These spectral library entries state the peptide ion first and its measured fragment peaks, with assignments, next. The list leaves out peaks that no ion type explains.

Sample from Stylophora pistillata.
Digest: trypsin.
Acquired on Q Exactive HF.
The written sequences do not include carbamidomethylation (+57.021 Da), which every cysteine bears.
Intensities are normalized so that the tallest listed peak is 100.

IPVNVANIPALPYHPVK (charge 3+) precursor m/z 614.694
```
add_peak(1021.59, 46) [y9]
add_peak(989.58, 10) [b10]
add_peak(924.52, 11) [y8]
add_peak(853.49, 19) [y7]
add_peak(821.49, 35) [b8]
add_peak(804.46, 12) [b8-17]
add_peak(740.41, 100) [y6]
add_peak(708.40, 70) [b7]
add_peak(679.35, 12) [internal PALPYH]
add_peak(594.36, 14) [b6]
add_peak(523.33, 14) [b5]
add_peak(511.30, 17) [y9^2]
add_peak(481.28, 12) [internal PVNVA]
add_peak(480.29, 17) [y4]
add_peak(462.28, 10) [y4-18]
add_peak(410.24, 19) [internal PVNV]
add_peak(398.18, 32) [internal PYH]
add_peak(343.23, 30) [y3]
add_peak(282.18, 13) [internal IPA]
add_peak(169.10, 49) [internal PA]
add_peak(147.11, 23) [y1]
add_peak(136.08, 12) [imm(Y)]
add_peak(129.10, 18) [y1-18]
add_peak(110.07, 15) [imm(H)]
```
Assignment confidence: very high

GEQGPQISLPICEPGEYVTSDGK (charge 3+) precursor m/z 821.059
```
add_peak(1341.56, 19) [y12]
add_peak(1181.53, 11) [y11]
add_peak(1163.52, 7) [y11-18]
add_peak(1052.49, 100) [y10]
add_peak(955.43, 17) [y9]
add_peak(910.46, 22) [b9]
add_peak(892.45, 15) [b9-18]
add_peak(776.35, 28) [y14^2]
add_peak(769.37, 15) [y7]
add_peak(710.35, 16) [b7]
add_peak(606.31, 15) [y6]
add_peak(546.25, 7) [internal PGEYV]
add_peak(526.75, 39) [y10^2]
add_peak(507.24, 27) [y5]
add_peak(500.21, 20) [internal PICE]
add_peak(406.19, 12) [y4]
add_peak(371.18, 19) [internal PIC]
add_peak(290.08, 15) [internal CE]
add_peak(284.12, 12) [internal EPG]
add_peak(283.14, 8) [internal QGP]
add_peak(262.09, 9) [internal CE-28]
add_peak(226.12, 13) [internal PQ]
add_peak(211.14, 16) [internal LP]
add_peak(204.13, 13) [y2]
add_peak(187.07, 12) [b2]
add_peak(183.15, 22) [internal LP-28]
add_peak(155.08, 8) [internal GP]
add_peak(136.08, 12) [imm(Y)]
add_peak(133.04, 13) [imm(C(cam))]
add_peak(129.10, 14) [y1-18]
add_peak(101.07, 8) [imm(Q)]
```
Assignment confidence: very high

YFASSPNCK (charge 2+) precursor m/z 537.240
```
add_peak(910.41, 24) [y8]
add_peak(763.34, 89) [y7]
add_peak(745.33, 10) [y7-18]
add_peak(692.30, 36) [y6]
add_peak(605.27, 16) [y5]
add_peak(518.23, 43) [y4]
add_peak(311.14, 34) [b2]
add_peak(307.14, 15) [y2]
add_peak(283.14, 96) [a2]
add_peak(136.08, 100) [imm(Y)]
add_peak(129.10, 13) [y1-18]
add_peak(120.08, 34) [imm(F)]
```
Assignment confidence: very high

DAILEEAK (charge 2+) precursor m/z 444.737
```
add_peak(702.40, 47) [y6]
add_peak(589.32, 100) [y5]
add_peak(476.24, 36) [y4]
add_peak(458.22, 11) [y4-18]
add_peak(372.18, 8) [internal LEE]
add_peak(347.19, 18) [y3]
add_peak(329.18, 14) [y3-18]
add_peak(300.16, 12) [b3]
add_peak(243.13, 15) [internal LE]
add_peak(227.18, 8) [internal IL]
add_peak(218.15, 29) [y2]
add_peak(215.14, 8) [internal LE-28]
add_peak(201.12, 16) [y2-17]
add_peak(200.14, 8) [y2-18]
add_peak(199.18, 12) [internal IL-28]
add_peak(187.07, 30) [b2]
add_peak(159.08, 57) [a2]
add_peak(147.11, 13) [y1]
add_peak(129.10, 29) [y1-18]
```
Assignment confidence: very high

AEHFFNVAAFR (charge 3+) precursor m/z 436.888
```
add_peak(845.39, 8) [b7]
add_peak(746.32, 36) [b6]
add_peak(729.29, 7) [b6-17]
add_peak(718.33, 7) [a6]
add_peak(632.28, 17) [b5]
add_peak(563.33, 10) [y5]
add_peak(546.24, 10) [internal HFFN]
add_peak(485.21, 12) [b4]
add_peak(464.26, 100) [y4]
add_peak(457.22, 6) [a4]
add_peak(393.22, 79) [y3]
add_peak(376.20, 5) [y3-17]
add_peak(338.14, 22) [b3]
add_peak(322.19, 19) [y2]
add_peak(305.16, 10) [y2-17]
add_peak(285.13, 7) [internal HF]
add_peak(262.12, 6) [internal FN]
add_peak(175.12, 31) [y1]
add_peak(120.08, 32) [imm(F)]
add_peak(110.07, 12) [imm(H)]
```
Assignment confidence: very high